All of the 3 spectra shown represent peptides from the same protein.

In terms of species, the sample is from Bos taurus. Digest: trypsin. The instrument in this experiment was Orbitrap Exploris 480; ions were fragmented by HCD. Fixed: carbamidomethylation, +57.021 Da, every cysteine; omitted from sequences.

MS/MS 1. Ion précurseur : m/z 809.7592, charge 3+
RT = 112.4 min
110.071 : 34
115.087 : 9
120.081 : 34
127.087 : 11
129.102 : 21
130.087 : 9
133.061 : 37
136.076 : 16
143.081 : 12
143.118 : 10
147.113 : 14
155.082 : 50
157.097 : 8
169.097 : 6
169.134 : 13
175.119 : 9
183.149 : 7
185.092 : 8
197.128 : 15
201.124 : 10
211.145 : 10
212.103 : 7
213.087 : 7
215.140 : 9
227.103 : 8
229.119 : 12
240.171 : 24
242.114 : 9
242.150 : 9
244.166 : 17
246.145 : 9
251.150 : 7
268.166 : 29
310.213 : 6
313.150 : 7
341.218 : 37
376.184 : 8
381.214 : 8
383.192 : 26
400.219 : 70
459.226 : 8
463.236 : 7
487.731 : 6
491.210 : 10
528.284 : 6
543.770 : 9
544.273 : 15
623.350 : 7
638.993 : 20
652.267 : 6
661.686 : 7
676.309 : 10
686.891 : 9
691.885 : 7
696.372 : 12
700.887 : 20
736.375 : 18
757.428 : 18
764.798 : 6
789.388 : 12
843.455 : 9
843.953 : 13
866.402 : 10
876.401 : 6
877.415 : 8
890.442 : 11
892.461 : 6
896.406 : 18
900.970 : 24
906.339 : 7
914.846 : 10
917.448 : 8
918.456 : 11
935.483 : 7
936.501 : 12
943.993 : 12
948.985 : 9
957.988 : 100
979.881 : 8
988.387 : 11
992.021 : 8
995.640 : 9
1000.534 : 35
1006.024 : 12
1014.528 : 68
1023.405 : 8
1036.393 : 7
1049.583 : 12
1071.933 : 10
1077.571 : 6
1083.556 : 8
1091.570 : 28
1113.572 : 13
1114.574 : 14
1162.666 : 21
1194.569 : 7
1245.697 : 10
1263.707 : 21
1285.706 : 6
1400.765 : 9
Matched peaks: b17++ 957.99, y4+ 400.22, b18++ 1014.53, internal-PG 155.08, y1+ 133.06, Imm-H 110.07, internal-LPG 268.17, b20++ 1091.57, y4-NH3+ 383.19, b16++ 900.97, b11+ 1263.71, b10+ 1162.67, b12++ 700.89, b6+ 736.38, b13++ 757.43, y9-H2O+ 896.41, internal-LT-H2O 197.13, b15++ isotope 843.95, b9+ 1049.58, b18-NH3++ 1006.02, y2-NH3+ 229.12, internal-PG-CO 127.09, internal-SI 201.12, internal-LP 211.15, b11-H2O+ 1245.70, b15++ 843.46, b12+ 1400.77, b17-H2O++ 948.99, internal-LT 215.14, y2+ 246.15, b11-H2O++ 623.35, b2+ 251.15, b12-H2O++ 691.89, internal-LP-CO 183.15, b16-NH3++ 892.46
Top candidate: HLDRVDSILLTHIGDDNLPGIN
How sure: 0.99

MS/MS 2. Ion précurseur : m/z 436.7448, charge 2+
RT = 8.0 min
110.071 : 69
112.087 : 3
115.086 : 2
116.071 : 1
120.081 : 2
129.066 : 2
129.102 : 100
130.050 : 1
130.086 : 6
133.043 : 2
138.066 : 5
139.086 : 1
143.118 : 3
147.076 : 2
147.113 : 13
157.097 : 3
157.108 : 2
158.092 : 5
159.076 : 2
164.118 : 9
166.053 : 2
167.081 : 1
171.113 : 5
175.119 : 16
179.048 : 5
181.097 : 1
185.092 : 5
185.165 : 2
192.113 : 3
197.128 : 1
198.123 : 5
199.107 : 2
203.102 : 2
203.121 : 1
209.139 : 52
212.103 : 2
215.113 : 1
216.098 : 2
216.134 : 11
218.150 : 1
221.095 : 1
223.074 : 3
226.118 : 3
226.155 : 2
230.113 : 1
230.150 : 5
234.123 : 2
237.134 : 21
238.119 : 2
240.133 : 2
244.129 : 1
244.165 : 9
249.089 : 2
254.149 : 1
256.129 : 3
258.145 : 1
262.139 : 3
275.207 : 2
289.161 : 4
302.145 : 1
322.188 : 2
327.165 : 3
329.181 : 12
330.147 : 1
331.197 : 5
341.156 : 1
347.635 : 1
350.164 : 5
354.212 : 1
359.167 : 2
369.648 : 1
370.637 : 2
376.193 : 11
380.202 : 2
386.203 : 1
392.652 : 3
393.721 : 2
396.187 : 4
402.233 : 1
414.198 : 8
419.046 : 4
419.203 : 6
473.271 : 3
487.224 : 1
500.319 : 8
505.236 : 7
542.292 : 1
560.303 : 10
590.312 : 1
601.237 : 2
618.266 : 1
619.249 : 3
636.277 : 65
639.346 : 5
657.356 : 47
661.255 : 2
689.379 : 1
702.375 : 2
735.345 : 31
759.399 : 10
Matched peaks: y1-H2O+ 129.10, y7+ 657.36, y1+ 147.11, y7++ 329.18, b2+ 216.13, y6+ 560.30, y2+ 244.17, y1-NH3+ 130.09, y3+ 331.20, b2-H2O+ 198.12, y7-H2O+ 639.35, y5+ 473.27, y2-H2O+ 226.16, b2-NH3+ 199.11, y4+ 402.23, b6+ 542.29
Top candidate: SKPSAASPK
How sure: 0.99

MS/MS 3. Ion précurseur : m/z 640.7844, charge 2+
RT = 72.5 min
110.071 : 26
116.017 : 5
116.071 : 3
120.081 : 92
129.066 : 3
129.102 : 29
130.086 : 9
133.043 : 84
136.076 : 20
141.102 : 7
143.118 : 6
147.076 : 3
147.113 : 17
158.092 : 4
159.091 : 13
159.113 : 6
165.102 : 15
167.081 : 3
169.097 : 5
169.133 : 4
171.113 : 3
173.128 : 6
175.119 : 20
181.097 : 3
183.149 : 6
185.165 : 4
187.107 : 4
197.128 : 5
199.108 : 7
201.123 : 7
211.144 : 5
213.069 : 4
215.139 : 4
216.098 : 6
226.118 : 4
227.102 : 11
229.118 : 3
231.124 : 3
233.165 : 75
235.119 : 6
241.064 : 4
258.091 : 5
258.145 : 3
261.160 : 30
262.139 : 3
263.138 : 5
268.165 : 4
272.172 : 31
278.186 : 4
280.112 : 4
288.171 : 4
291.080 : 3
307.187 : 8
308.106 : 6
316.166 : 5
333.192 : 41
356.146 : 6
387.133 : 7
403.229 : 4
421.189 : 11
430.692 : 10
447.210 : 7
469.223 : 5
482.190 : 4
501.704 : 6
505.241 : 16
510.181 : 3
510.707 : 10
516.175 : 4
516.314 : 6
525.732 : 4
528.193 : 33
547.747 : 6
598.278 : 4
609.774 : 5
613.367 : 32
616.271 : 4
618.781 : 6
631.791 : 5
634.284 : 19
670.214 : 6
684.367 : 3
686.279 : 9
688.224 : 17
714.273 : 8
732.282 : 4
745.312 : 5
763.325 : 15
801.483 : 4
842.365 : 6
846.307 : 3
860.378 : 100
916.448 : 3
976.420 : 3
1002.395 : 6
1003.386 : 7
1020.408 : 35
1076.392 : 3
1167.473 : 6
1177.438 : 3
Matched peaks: y7+ 860.38, Imm-F 120.08, Imm-C(cam) 133.04, a2+ 233.17, y2+ 333.19, y8+ 1020.41, internal-PEEGD 528.19, b2+ 261.16, y1-H2O+ 129.10, y5+ 634.28, y1+ 147.11, y4+ 505.24, y6+ 763.33, Imm-W 159.09, b3+ 421.19, internal-PE 227.10, y8++ 510.71, y7++ 430.69, y1-NH3+ 130.09, internal-PEEGDW 714.27, y8-NH3+ 1003.39, internal-PE-CO 199.11, internal-CPE 387.13, y7-H2O+ 842.37, internal-FC 308.11, internal-PEE 356.15, y9+ 1167.47, y8-H2O+ 1002.40, y8-H2O++ 501.70, y6-H2O+ 745.31, y2-NH3+ 316.17, internal-CP 258.09, y5-H2O+ 616.27, internal-FC-CO 280.11, internal-CPEE 516.18
Top candidate: LFCPEEGDWK
How sure: 0.99

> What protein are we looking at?
Microtubule associated protein 1B (MAP1B, A0A3Q1MTY6).